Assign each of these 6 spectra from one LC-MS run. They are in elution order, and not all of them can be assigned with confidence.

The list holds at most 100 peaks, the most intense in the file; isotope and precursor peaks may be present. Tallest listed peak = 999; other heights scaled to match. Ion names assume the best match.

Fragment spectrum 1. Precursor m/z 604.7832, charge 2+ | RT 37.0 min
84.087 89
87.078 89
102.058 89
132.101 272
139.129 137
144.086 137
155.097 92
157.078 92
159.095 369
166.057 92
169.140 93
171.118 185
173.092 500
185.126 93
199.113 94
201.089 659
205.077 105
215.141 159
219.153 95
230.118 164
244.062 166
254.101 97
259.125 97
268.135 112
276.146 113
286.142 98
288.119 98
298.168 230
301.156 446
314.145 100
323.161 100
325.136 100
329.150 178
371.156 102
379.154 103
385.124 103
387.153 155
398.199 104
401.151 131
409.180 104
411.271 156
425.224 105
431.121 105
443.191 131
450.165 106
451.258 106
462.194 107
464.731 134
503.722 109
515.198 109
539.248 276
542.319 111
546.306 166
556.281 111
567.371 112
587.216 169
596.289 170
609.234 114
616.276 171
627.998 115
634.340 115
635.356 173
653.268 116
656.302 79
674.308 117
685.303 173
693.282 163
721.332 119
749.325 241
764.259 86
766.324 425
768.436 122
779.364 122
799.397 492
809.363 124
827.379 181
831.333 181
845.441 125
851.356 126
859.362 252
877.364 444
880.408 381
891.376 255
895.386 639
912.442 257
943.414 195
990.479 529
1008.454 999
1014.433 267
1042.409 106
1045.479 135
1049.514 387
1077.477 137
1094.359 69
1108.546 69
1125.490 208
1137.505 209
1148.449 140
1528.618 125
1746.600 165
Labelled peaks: y1 (132.101); y6 (779.364); y7 (880.408); y8 (1008.454); y9 (1137.505); b2 (201.089); b3 (329.150); b8 (891.376); b9 (1077.477); y8-H2O (990.479); b8-CH4SO (827.379); a2 (173.092); a3 (301.156); internal GM[Oxidation]KE (462.194)
Proposed sequence: AEQTGM[Oxidation]KEWL
Assignment confidence: about even, 50%
Next best: none of these - about even, 50%

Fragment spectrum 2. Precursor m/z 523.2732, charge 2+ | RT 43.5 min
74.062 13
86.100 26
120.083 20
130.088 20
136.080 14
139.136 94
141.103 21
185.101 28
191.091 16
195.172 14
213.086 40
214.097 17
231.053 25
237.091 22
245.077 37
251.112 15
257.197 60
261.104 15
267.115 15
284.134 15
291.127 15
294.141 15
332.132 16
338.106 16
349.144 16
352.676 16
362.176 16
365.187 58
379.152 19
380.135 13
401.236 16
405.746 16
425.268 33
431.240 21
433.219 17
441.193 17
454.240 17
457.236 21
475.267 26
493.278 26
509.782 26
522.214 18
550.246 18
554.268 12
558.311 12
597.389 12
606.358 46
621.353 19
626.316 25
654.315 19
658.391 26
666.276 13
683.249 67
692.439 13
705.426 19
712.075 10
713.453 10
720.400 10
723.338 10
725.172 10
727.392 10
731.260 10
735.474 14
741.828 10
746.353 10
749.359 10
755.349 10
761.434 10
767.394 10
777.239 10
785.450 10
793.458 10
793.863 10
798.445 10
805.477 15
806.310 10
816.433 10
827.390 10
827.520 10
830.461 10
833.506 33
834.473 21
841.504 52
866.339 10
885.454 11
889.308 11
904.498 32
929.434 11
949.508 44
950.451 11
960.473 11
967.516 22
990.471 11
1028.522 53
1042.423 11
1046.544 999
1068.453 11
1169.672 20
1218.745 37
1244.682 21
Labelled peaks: nothing assigned
Proposed sequence: no reliable match

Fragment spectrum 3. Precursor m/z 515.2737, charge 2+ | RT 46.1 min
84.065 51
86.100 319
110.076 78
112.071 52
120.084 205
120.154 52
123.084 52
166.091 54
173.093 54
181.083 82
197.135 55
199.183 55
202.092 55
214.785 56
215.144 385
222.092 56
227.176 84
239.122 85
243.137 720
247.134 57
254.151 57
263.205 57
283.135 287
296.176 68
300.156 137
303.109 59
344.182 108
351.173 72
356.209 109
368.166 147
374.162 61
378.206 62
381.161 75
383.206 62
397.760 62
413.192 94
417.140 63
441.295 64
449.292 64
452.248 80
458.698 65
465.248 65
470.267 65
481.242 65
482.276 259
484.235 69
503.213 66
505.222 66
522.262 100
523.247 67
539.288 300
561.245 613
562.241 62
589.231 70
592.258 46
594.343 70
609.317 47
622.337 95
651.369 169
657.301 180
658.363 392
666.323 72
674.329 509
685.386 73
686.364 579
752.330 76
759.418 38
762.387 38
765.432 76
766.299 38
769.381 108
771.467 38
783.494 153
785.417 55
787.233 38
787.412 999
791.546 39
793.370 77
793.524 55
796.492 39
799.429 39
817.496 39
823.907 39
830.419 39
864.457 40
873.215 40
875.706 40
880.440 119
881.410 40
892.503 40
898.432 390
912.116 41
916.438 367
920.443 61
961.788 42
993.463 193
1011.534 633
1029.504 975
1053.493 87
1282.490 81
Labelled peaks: y5 (561.245); y6 (674.329); y7 (787.412); y8 (916.438); b2 (243.137); b8 (864.457); y6-NH3 (657.301); y8-H2O (898.432); a2 (215.144); immonium F (120.084)
Proposed sequence: LEILSGNHF
Assignment confidence: highly likely, 85%
Next best: none of these - less likely, 15%

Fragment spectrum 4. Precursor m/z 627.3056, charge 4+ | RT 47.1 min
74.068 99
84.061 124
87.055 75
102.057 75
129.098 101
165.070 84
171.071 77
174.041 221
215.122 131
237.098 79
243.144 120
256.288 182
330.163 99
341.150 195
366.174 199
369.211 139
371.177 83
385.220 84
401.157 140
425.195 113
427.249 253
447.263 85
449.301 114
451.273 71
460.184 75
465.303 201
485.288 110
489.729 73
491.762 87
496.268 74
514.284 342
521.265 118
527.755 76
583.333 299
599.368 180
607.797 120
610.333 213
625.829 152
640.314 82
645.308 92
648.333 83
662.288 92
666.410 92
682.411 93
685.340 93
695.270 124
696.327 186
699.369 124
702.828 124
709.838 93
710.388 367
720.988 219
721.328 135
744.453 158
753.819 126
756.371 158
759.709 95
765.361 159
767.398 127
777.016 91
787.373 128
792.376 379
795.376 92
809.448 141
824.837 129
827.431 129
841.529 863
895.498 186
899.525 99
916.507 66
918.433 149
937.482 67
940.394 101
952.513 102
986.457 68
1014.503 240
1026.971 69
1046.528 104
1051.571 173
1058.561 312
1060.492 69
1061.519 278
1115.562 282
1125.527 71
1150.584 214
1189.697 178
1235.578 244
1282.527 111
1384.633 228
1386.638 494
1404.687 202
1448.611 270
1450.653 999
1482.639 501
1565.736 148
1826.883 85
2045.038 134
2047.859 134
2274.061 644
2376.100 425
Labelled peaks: nothing assigned
Proposed sequence: unidentified

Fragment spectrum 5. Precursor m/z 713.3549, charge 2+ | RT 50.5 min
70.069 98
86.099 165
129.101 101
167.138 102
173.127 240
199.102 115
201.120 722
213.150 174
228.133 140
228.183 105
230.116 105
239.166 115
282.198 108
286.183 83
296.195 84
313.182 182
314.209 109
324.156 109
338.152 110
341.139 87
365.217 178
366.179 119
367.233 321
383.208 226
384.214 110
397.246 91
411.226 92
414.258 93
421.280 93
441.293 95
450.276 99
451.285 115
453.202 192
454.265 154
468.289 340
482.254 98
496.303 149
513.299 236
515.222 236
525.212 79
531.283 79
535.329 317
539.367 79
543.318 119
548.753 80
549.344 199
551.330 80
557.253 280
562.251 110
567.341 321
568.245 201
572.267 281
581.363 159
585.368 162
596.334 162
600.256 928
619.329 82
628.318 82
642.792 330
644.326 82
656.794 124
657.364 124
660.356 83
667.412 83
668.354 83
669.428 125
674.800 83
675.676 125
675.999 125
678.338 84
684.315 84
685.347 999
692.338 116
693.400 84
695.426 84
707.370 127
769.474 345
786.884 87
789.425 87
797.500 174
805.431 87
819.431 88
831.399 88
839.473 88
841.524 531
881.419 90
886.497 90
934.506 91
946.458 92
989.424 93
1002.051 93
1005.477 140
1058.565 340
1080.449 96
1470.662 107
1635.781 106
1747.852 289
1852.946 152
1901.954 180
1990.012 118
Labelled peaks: nothing assigned
Proposed sequence: no confident match

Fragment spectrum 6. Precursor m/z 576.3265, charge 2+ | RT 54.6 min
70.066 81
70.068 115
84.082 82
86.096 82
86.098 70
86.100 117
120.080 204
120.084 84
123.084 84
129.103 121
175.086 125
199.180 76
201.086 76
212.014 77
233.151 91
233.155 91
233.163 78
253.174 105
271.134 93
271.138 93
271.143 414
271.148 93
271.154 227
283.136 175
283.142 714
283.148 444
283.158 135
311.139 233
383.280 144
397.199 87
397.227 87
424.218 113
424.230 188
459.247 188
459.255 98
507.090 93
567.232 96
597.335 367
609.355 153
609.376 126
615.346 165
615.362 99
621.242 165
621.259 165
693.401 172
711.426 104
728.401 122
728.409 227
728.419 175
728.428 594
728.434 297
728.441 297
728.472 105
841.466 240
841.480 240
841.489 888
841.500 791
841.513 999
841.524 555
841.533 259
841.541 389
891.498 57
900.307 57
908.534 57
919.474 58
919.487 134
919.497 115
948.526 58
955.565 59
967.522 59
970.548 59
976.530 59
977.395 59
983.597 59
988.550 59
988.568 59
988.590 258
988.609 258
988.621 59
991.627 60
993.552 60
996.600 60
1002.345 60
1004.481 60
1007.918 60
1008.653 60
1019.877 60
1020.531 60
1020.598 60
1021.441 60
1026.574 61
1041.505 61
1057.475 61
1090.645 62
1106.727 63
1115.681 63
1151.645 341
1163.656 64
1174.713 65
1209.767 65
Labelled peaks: y2 (233.151); y4 (459.247); y5 (615.346); y6 (728.428); y7 (841.513); y8 (988.590); b2 (311.139); b3 (424.218); b5 (693.401); b7 (919.497); b8 (1020.531); y5-H2O (597.335); a2 (283.142); prec (1151.645); immonium P (70.066); immonium L/I (86.096); immonium F (120.080)
Proposed sequence: YFLLRPETL
Assignment confidence: almost certain, 98%
Next best: none found

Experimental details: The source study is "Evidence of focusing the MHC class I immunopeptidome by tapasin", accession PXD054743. Species of origin: Homo sapiens. Conditions of this sample: strain: LCL 721.220; material: B-lymphoblast cell line; genotype: HLA-B*44:05 with tapasin; extract: MHC class I immunoaffinity purified peptides, acid eluted; fraction: 1. Digestion: none; peptides measured without protease treatment. Run on TripleTOF 5600.